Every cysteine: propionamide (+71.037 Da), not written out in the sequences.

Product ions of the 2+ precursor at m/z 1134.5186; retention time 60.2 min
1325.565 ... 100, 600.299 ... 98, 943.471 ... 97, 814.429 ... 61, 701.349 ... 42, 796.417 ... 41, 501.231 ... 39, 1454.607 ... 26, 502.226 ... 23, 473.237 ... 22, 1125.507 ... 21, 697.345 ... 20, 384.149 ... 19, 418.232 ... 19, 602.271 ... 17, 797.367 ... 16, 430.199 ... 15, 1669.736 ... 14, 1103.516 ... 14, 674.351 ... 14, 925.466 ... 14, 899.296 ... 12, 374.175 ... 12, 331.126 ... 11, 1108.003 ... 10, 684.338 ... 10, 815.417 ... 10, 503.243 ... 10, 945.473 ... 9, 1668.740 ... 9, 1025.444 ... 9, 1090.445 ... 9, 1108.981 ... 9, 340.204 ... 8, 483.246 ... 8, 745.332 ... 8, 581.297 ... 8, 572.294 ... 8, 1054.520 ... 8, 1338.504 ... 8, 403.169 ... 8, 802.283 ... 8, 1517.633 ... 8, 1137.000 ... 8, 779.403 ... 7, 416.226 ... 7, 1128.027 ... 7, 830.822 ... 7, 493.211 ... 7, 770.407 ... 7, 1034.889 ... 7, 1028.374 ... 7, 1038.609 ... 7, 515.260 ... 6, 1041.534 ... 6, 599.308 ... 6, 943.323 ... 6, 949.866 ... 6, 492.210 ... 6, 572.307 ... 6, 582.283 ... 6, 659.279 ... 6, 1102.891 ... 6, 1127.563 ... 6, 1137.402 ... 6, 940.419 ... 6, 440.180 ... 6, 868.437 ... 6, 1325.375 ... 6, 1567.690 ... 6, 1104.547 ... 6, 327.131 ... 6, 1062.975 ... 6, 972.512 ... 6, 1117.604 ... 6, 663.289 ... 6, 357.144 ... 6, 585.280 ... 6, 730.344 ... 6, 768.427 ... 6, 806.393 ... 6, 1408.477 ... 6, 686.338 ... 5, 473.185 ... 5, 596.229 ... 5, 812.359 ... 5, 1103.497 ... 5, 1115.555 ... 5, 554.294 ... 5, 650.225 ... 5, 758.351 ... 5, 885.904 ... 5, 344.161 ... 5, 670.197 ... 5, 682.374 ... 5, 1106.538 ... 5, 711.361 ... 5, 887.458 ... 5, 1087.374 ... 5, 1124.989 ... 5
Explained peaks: 1325.565 = y12; 600.299 = b7; 943.471 = b10; 814.429 = b9; 701.349 = b8; 796.417 = b9-H2O; 501.231 = b6; 1454.607 = y13; 473.237 = a6; 1125.507 = parent-H2O++; 384.149 = b5-H2O; 418.232 = y4; 797.367 = y7; 1669.736 = b17-H2O; 925.466 = b10-H2O; 331.126 = b4; 1668.740 = y15; 581.297 = y5; 572.307 = a7; 582.283 = b7-H2O; 1567.690 = y14; 663.289 = y12++
Sequence: GGSEAVVTLEPCEGADTYVN[Deamidated]GK (speculative)
Measured neutral mass: 2267.023 Da

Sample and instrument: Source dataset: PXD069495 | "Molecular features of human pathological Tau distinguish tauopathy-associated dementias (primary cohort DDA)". Organism of origin: Homo sapiens. Protein digestion was performed with trypsin. What were the spectra measured on? timsTOF Pro.